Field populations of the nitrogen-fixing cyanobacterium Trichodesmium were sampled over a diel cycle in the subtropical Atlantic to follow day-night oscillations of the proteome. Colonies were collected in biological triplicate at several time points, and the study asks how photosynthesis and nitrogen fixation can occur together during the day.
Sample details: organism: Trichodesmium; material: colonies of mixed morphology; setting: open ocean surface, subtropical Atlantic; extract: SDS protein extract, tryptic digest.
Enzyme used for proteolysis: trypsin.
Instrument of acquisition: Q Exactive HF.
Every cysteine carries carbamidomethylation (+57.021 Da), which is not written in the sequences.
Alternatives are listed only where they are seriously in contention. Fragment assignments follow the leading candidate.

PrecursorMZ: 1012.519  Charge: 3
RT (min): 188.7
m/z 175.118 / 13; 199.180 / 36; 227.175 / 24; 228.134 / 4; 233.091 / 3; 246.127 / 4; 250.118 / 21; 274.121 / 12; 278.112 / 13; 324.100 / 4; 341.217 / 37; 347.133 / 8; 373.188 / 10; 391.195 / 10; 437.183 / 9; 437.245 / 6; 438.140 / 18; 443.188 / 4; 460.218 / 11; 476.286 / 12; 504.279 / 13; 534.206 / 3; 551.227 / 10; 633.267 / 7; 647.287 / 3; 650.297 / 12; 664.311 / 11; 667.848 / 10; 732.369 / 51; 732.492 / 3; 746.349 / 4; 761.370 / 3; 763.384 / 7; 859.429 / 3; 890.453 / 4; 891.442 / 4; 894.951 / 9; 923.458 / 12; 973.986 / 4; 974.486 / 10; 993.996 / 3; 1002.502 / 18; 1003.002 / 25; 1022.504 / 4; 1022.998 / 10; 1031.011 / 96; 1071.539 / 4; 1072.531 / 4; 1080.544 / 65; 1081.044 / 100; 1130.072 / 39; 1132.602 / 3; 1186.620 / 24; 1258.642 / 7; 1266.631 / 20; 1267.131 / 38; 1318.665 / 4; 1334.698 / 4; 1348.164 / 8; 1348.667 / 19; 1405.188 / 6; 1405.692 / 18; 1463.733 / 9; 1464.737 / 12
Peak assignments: 175.118 (y1), 437.245 (y3), 1334.698 (y11), 667.848 (y11++), 1463.733 (y12), 732.369 (y12++), 894.951 (y15++), 923.458 (y16++), 973.986 (y17++), 1002.502 (y18++), 1031.011 (y19++), 1080.544 (y20++), 1130.072 (y21++), 1186.620 (y22++), 1266.631 (y23++), 1348.164 (y24++), 1405.188 (y25++), 227.175 (b2), 341.217 (b3), 504.279 (b4), 664.311 (b5), 890.453 (y7-NH3), 993.996 (y18-NH3++), 1022.504 (y19-NH3++), 1071.539 (y20-H2O++), 647.287 (b5-NH3), 859.429 (b7-NH3), 199.180 (a2), 476.286 (a4), 228.134 (internal IN), 246.127 (internal CL-CO), 250.118 (internal NY-CO), 274.121 (internal CL), 278.112 (internal NY), 324.100 (internal YC), 373.188 (internal CLV), 391.195 (internal INY), 437.183 (internal YCL), 438.140 (internal NYC), 551.227 (internal INYC), 1003.002 (y18++ isotope), 1081.044 (y20++ isotope), 1267.131 (y23++ isotope), 1348.667 (y24++ isotope), 1405.692 (y25++ isotope), 1464.737 (y12 isotope)
Putative peptide: LINYCLVVGGTGPLDEWGIAGQREVYR
Probability: 0.99
Mods: only the fixed ones
Chemical formula: C136H211N37O40S
Monoisotopic mass: 3034.5335 Da
Matched intensity: 89%
Bond coverage: 15 of 26
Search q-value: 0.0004
Stretches of unproven order: P13-D15, W17-E24, V25-Y26